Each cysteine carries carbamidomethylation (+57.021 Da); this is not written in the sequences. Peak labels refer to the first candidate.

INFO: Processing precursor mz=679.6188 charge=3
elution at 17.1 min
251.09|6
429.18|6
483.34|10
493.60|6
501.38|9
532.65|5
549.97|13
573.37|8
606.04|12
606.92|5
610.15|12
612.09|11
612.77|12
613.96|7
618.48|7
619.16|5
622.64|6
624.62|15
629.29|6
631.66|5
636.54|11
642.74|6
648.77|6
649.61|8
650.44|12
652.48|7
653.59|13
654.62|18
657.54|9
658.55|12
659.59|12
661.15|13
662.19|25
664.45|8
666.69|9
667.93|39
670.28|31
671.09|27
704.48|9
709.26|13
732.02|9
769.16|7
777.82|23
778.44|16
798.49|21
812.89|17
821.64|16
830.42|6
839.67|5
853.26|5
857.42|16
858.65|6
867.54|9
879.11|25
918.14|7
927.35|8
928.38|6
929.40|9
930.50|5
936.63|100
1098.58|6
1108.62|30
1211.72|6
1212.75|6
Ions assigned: 483.34 (y4) | 612.77 (y11(2+)) | 927.35 (b9) | 704.48 (b13(2+)) | 777.82 (b14(2+) +F) | 821.64 (b15(2+) +S) | 879.11 (b16(2+) +D) | 936.63 (b17(2+) +D) | 667.93 (y12-18(2+)) | 732.02 (y13-18(2+)) | 853.26 (b8-17) | 928.38 (b9 iso1)
Suggested sequence: GRNDNQQGGQHQSFSDDF
P(correct): 0.90
PTMs: none
Molecular formula: C82H117N29O33
Intensity explained: 32%
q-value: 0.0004
Species: Trypanosoma brucei
Measured neutral mass: 2035.835 Da
Order not fixed by the main ion series: G1-Q7, Q10-S13

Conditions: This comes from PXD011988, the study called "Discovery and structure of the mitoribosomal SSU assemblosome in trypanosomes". In terms of species, the sample is from Trypanosoma brucei brucei TREU927. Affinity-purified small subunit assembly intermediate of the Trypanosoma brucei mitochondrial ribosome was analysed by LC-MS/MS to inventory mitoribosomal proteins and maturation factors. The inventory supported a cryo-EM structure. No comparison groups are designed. Protease used: trypsin. Mass spectrometer used: LTQ Orbitrap Elite. Expect fragment mass errors of up to 0.5 m/z.